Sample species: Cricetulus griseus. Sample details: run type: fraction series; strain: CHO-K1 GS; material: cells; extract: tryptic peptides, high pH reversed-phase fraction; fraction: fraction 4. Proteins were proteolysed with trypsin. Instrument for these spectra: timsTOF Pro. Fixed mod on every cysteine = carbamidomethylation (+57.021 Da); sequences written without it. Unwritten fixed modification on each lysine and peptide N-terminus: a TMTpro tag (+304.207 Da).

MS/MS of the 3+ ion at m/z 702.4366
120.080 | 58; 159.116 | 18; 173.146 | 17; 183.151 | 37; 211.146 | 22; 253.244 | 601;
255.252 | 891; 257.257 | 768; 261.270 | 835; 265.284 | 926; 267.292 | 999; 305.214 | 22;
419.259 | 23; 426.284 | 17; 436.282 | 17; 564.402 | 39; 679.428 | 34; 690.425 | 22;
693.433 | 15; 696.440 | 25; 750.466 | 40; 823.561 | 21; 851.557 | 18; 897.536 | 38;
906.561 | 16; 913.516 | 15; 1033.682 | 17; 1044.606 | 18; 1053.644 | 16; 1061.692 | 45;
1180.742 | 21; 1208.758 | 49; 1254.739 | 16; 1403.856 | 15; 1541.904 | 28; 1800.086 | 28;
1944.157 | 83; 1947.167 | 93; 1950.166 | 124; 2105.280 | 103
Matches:
1. NKPLFFADKL: 0.90
Modified residues: only the fixed ones | Molecular formula: C82[13C]21H164N16[15N]6O23 | Explained intensity: 10% | Bonds covered: 7 of 9 | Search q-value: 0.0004 | Measured neutral mass: 2104.288 Da
What each peak is: 564.402 y2 | 679.428 y3 | 750.466 y4 | 897.536 y5 | 1044.606 y6 | 1254.739 y8 | 419.259 b1 | 851.557 b2 | 426.284 b2^2+ | 1061.692 b4 | 1208.758 b5 | 1541.904 b8 | 823.561 a2 | 696.440 precursor-H2O^3+ | 2105.280 precursor | 120.080 imm. F | 305.214 cleaved tag